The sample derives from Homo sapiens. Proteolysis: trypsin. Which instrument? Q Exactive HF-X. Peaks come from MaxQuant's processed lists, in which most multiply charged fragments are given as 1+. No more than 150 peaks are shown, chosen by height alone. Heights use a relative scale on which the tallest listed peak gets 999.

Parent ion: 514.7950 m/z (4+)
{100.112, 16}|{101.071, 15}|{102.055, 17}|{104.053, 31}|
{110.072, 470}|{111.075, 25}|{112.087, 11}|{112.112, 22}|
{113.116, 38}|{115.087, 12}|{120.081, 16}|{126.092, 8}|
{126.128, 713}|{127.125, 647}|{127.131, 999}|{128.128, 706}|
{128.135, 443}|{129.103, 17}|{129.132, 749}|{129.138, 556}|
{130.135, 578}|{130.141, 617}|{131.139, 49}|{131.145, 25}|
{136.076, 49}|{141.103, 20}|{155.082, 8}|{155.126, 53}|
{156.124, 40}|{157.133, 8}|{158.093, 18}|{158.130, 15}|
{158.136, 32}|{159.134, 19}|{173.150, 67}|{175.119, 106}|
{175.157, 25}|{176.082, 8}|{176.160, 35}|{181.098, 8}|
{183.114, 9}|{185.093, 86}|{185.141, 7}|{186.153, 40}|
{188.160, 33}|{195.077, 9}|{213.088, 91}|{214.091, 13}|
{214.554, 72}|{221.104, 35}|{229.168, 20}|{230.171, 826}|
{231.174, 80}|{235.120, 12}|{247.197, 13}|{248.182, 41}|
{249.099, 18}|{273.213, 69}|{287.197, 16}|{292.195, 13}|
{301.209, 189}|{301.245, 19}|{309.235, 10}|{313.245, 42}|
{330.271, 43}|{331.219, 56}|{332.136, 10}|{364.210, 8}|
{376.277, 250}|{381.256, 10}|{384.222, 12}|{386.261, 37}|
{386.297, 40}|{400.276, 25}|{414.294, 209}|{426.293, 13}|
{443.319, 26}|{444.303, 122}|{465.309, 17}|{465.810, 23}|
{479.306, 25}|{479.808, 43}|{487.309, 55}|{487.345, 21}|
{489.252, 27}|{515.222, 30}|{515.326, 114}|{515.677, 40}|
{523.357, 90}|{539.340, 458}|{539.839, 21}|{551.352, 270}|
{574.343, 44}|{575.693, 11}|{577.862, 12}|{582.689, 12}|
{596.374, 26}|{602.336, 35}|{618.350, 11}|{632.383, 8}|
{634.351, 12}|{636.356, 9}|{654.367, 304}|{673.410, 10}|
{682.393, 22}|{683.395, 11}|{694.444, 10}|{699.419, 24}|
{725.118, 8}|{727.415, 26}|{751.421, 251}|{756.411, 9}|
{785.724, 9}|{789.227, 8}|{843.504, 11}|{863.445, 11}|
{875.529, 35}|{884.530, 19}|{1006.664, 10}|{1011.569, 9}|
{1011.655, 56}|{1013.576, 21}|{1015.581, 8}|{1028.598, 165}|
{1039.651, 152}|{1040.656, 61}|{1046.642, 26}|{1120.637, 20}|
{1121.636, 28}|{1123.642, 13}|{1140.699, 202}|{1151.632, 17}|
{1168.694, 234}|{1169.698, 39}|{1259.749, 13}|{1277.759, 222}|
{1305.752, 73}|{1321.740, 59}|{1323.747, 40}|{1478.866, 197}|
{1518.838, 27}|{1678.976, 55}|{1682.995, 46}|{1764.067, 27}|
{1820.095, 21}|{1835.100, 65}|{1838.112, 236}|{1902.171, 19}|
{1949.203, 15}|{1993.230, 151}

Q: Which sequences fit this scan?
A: [+229.1629]-ALHMK[+229.1629]EHPDYK[+229.1629] (very high)

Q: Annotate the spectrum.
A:
102.055  imm(E)
104.053  imm(M)
110.072  imm(H)
111.075  imm(H) isotope
126.128  reporter ion
127.125  reporter ion
127.131  reporter ion
128.128  reporter ion
128.135  reporter ion
129.132  reporter ion
129.138  reporter ion
130.135  reporter ion
130.141  reporter ion
131.139  reporter ion
131.145  reporter ion
136.076  imm(Y)
185.093  int(PD-CO)
213.088  int(PD)
214.091  int(PD) isotope
230.171  tag ion
231.174  tag ion isotope
235.120  int(HP)
273.213  a_1
301.209  b_1
376.277  y_1
386.297  a_2
414.294  b_2
487.309  int(K[+229.1629]E)
523.357  a_3
539.340  y_2
551.352  b_3
618.350  int(MK[+229.1629]E)
636.356  y_3-H2O
654.367  y_3
682.393  b_4
683.395  b_4 isotope
751.421  y_4
1011.655  a_5
1039.651  b_5
1040.656  b_5 isotope
1140.699  a_6
1168.694  b_6
1169.698  b_6 isotope
1277.759  a_7
1305.752  b_7